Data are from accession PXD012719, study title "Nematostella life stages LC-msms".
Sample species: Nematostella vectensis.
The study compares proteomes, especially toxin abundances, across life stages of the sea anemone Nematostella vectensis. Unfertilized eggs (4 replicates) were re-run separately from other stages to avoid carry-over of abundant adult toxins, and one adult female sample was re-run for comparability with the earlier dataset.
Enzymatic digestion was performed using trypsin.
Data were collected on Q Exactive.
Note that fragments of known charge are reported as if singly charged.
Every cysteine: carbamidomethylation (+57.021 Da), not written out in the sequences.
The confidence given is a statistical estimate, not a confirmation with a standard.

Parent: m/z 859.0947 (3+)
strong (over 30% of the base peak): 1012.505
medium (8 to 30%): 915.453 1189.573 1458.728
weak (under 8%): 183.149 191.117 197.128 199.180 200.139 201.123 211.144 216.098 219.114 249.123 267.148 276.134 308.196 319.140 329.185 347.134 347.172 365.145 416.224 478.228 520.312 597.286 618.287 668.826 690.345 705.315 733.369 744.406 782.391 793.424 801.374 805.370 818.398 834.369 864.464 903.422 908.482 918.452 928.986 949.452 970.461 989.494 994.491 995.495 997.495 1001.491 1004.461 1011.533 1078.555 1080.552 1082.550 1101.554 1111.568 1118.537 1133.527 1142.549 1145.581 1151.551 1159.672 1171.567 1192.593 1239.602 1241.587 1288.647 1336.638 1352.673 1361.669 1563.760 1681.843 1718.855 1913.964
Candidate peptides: {"FGIEDKDLAEAFQVPPISSDSPGR": "99%"}
Elemental formula: C114H175N29O39
Theoretical neutral mass: 2574.2602 Da
Precursor error: +0.8 ppm
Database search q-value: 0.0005
Protein match: 1-phosphatidylinositol-5-phosphate 4-kinase (NEMVEDRAFT_v1g237340, A7SKP4)
Protein positions: 98-121
Organism: Nematostella vectensis
Measured neutral mass: 2574.262 Da
Residues whose order the peaks leave open: F1-K6, S19-D20, S21-R24
Annotated peaks: [(1012.505, "y10"), (1189.573, "b11"), (915.453, "y9"), (1118.537, "b10"), (416.224, "y4"), (705.315, "y7"), (1336.638, "b12"), (276.134, "internal FQ"), (1111.568, "y11"), (1563.760, "b14"), (989.494, "b9"), (818.398, "y8"), (918.452, "b8"), (347.172, "internal AFQ"), (219.114, "internal AF"), (183.149, "internal PI-CO"), (597.286, "internal PPISSD"), (211.144, "internal PI"), (618.287, "y6"), (995.495, "y10-H2O iso1"), (1171.567, "b11-H2O"), (668.826, "b12++"), (994.491, "y10-H2O"), (782.391, "b14++"), (201.123, "internal IS"), (191.117, "internal AF-CO"), (308.196, "internal PPI"), (805.370, "b7"), (690.345, "b6"), (197.128, "internal VP"), (801.374, "y8-NH3")]